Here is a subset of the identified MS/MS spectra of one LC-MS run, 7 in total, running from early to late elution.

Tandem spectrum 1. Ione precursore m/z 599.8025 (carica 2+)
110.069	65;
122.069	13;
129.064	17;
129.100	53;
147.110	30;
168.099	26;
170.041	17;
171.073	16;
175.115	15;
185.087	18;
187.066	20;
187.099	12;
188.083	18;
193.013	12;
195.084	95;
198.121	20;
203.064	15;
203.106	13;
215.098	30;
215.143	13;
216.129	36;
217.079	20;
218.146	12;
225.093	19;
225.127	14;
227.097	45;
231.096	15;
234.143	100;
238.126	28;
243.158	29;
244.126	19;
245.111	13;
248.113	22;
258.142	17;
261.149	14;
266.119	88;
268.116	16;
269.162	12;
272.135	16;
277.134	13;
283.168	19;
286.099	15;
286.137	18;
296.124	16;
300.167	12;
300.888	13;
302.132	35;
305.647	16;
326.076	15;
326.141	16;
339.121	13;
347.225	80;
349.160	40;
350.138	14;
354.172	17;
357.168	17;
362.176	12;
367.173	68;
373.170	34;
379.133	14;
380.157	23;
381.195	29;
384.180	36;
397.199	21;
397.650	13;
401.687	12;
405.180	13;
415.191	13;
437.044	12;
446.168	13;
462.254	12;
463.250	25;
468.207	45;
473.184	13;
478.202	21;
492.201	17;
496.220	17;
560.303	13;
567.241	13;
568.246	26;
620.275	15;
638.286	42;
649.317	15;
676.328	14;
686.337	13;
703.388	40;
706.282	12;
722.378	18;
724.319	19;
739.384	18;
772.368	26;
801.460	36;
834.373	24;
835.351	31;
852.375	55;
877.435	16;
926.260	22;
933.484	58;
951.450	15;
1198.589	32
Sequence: AGHTEAAVDLSK - near certain
Explained peaks:
* 110.069 = immonium H
* 129.064 = b2
* 129.100 = y1-H2O
* 147.110 = y1
* 216.129 = y2-H2O
* 234.143 = y2
* 238.126 = a3
* 248.113 = b3-H2O
* 266.119 = b3
* 286.137 = int. AVD
* 302.132 = int. TEA
* 347.225 = y3
* 349.160 = b4-H2O
* 367.173 = b4
* 373.170 = int. TEAA
* 462.254 = y4
* 478.202 = b5-H2O
* 496.220 = b5
* 567.241 = b6
* 620.275 = b7-H2O
* 638.286 = b7
* 703.388 = y7
* 834.373 = b9-H2O
* 852.375 = b9
* 933.484 = y9
* 1198.589 = p

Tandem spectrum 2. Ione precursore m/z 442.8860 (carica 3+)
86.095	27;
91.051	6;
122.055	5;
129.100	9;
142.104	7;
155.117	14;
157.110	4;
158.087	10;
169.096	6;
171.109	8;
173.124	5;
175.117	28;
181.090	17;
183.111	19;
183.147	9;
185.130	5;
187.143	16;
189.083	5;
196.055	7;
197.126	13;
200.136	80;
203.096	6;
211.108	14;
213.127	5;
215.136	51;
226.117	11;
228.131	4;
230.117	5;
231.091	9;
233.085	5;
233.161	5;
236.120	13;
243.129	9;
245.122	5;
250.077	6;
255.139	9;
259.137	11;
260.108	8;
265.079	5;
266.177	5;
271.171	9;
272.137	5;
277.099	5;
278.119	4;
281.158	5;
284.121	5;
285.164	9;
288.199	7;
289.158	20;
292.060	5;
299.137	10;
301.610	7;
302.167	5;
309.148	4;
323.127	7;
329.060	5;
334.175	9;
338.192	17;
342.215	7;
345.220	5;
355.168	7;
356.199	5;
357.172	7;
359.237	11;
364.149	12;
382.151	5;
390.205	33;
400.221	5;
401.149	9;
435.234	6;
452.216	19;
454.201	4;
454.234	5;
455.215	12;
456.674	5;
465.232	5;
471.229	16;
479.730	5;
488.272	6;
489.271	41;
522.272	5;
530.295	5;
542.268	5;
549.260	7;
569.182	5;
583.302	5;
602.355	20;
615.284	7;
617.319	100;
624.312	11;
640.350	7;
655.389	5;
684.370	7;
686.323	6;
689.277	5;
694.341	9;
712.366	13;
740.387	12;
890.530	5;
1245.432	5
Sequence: QRADLGAYYNR - near certain
Explained peaks:
* 86.095 = immonium L/I
* 175.117 = y1
* 236.120 = b4^2+
* 272.137 = y2-NH3
* 285.164 = b2
* 289.158 = y2
* 338.192 = b3-H2O
* 356.199 = b3
* 452.216 = y3
* 454.201 = b4-NH3
* 471.229 = b4
* 615.284 = y4
* 624.312 = b6-NH3
* 684.370 = a7
* 686.323 = y5
* 712.366 = b7

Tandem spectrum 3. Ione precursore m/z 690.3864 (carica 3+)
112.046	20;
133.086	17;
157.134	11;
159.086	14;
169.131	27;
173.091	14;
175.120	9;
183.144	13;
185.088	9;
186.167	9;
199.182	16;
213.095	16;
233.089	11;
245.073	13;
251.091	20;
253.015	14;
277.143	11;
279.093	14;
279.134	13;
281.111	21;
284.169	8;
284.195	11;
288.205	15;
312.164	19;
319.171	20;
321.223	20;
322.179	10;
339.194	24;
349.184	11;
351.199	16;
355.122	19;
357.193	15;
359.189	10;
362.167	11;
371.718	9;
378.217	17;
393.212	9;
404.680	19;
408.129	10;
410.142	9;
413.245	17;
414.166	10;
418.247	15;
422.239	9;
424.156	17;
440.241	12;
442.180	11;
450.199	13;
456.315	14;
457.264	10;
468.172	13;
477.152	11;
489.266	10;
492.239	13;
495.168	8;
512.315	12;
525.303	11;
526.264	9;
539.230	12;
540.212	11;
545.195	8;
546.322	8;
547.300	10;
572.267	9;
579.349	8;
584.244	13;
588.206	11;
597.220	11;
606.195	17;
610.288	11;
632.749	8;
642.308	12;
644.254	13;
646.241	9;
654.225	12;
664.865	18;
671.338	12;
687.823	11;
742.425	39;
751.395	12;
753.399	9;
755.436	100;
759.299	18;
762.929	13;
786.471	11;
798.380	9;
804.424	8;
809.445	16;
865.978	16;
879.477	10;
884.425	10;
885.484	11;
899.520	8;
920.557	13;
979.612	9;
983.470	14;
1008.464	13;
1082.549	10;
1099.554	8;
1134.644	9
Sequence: KPINPSGGLIGVGHPVGASGVR - very likely
Explained peaks:
* 175.120 = y1
* 321.223 = b3-H2O
* 371.718 = y8^2+
* 418.247 = y4
* 440.241 = y9^2+
* 742.425 = y8
* 751.395 = b8
* 865.978 = y19^2+
* 879.477 = y9

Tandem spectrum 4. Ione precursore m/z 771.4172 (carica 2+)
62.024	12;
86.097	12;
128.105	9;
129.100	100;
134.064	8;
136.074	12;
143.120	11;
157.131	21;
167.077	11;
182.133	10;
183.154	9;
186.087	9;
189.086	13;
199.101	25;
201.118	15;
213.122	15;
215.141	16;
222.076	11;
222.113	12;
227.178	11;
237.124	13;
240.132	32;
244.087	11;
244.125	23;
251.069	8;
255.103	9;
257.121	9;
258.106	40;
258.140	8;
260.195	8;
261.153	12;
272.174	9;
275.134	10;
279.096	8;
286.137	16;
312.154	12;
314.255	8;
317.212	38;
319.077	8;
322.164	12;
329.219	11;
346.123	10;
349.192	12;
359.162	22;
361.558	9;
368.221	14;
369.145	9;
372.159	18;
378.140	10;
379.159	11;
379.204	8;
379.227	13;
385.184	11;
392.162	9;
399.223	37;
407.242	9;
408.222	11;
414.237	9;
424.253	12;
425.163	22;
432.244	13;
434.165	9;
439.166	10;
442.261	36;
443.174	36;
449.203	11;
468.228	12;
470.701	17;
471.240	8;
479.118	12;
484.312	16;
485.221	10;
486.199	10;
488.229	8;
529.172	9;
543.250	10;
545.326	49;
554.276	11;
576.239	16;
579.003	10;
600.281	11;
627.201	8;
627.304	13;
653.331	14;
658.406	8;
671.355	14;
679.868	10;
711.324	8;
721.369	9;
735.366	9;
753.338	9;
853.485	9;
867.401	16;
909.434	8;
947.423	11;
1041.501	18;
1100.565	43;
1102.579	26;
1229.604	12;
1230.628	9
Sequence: ALKEPTDEILDGIK - near certain
Explained peaks:
* 86.097 = immonium L/I
* 129.100 = y1-H2O
* 157.131 = a2
* 260.195 = y2
* 317.212 = y3
* 414.237 = y4-H2O
* 424.253 = b4-H2O
* 432.244 = y4
* 442.261 = b4
* 545.326 = y5
* 658.406 = y6
* 867.401 = b8-NH3
* 1100.565 = y10
* 1229.604 = y11

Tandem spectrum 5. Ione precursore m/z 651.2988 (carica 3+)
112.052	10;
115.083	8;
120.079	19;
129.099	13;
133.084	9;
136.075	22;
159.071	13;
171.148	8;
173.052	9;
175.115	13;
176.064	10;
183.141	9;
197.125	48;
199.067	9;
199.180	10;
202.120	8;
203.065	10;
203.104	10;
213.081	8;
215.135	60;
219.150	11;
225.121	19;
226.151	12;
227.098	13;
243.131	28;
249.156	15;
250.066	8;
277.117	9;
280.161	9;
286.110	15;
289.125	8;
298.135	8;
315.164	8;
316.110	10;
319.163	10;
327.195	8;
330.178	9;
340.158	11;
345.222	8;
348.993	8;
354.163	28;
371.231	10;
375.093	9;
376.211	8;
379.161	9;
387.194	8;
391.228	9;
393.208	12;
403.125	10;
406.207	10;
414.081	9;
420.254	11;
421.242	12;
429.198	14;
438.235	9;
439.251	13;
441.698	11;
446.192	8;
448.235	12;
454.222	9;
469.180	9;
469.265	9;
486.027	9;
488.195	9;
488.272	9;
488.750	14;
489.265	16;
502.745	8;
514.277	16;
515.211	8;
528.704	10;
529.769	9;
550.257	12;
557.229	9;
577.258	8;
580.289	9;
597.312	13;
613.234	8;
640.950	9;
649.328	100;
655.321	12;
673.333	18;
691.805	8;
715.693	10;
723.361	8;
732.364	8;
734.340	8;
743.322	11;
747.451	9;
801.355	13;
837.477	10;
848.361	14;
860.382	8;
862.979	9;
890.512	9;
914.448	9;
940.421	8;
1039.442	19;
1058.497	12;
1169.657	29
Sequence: EIELEDALENM(+15.99)GAQM(+15.99)VK - very likely
Explained peaks:
* 225.121 = b2-H2O
* 243.131 = b2
* 354.163 = b3-H2O
* 649.328 = y6
* 734.340 = y13^2+
* 1039.442 = y9

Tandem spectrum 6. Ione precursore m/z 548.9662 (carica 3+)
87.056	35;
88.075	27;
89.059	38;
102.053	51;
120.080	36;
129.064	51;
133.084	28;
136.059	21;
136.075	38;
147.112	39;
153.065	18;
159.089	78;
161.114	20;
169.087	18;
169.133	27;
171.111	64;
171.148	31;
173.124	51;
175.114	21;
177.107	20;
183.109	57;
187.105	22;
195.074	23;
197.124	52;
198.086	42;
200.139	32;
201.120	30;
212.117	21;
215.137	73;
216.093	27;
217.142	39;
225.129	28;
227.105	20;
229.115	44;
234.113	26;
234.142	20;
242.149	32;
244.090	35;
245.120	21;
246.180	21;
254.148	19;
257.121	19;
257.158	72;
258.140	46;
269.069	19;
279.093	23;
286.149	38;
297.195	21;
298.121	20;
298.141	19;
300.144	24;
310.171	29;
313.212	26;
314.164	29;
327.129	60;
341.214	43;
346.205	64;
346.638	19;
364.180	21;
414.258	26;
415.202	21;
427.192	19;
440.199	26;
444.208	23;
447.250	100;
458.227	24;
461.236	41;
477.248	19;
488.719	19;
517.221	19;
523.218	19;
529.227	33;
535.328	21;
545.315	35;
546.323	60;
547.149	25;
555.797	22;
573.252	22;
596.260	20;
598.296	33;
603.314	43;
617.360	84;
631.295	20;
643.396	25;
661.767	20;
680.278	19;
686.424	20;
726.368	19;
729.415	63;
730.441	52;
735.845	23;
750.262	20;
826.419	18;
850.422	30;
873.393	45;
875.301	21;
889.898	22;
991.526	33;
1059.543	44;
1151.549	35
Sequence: LGAVVDVFDTRPEVK - very likely
Explained peaks:
* 102.053 = immonium E
* 120.080 = immonium F
* 147.112 = y1
* 171.111 = b2
* 242.149 = b3
* 246.180 = y2
* 341.214 = b4
* 603.314 = y10^2+
* 729.415 = y6
* 991.526 = y8

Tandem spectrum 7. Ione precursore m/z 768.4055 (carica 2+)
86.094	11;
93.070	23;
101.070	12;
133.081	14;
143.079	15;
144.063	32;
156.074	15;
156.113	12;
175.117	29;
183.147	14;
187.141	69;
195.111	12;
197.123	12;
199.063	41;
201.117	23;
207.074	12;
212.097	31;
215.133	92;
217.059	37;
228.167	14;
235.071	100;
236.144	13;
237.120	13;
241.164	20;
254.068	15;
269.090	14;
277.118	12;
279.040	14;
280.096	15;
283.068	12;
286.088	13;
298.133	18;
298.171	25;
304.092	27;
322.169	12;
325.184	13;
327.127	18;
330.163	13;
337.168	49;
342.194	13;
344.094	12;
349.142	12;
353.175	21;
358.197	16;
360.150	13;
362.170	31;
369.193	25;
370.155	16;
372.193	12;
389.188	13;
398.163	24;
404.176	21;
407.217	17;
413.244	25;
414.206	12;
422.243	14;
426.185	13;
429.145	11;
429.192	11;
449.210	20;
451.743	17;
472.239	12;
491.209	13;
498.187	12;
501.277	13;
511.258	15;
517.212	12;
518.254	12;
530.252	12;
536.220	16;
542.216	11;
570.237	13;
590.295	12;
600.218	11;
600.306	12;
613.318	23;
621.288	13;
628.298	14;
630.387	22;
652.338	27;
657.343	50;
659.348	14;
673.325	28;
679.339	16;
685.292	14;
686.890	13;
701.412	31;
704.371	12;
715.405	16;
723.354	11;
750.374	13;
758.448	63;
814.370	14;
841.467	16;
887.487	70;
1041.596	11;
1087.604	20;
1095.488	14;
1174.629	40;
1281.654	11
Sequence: TLM(+15.99)SSIEGAAISAIR - very likely
Explained peaks:
* 86.094 = immonium L/I
* 175.117 = y1
* 187.141 = a2
* 197.123 = b2-H2O
* 215.133 = b2
* 298.171 = b3-CH4SO
* 362.170 = b3
* 449.210 = b4
* 472.239 = b5-CH4SO
* 630.387 = y6
* 652.338 = y13-H2O^2+
* 701.412 = y7
* 758.448 = y8
* 887.487 = y9
* 1087.604 = y11
* 1174.629 = y12

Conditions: The study catalogues the global proteome of the saprophytic spirochete Leptospira biflexa serovar Patoc strain Patoc 1 (Paris). It compares the proteome with that of pathogenic Leptospira interrogans by orthology analysis. The runs are gel sections of SDS-PAGE lanes of L. biflexa protein samples. Leptospira biflexa cell proteins separated by SDS-PAGE; lanes cut into sections, in-gel digested, analysed by LC-MS/MS on a Q Exactive. Conditions of this sample: organism: Leptospira biflexa; strain: serovar Patoc strain Patoc 1 (Paris); fraction: gel section 5. Digestion protease: trypsin. Source instrument: Q Exactive.